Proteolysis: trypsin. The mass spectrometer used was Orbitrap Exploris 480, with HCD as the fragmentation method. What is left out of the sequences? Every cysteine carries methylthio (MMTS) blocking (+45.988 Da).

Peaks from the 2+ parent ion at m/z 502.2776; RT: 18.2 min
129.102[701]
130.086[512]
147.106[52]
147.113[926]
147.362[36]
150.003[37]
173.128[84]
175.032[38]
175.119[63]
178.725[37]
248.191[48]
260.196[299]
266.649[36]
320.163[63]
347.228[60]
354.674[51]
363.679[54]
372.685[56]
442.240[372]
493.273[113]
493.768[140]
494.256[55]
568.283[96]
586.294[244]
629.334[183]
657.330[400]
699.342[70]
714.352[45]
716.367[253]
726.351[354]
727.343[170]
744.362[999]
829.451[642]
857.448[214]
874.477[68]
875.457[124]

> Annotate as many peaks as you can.
147.113 (y1); 260.196 (y2); 347.228 (y3); 442.240 (b4); 586.294 (b6); 657.330 (b7); 744.362 (b8); 372.685 (b8^2); 857.448 (b9); 129.102 (y1-18); 130.086 (y1-17); 568.283 (b6-18); 320.163 (b7-18^2); 726.351 (b8-18); 363.679 (b8-18^2); 629.334 (a7); 716.367 (a8); 829.451 (a9); 493.273 (prec-18^2); 493.768 (prec-17^2)

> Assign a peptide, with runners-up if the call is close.
RVADGSASLK (secure)

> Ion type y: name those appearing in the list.
y1, y2 and y3.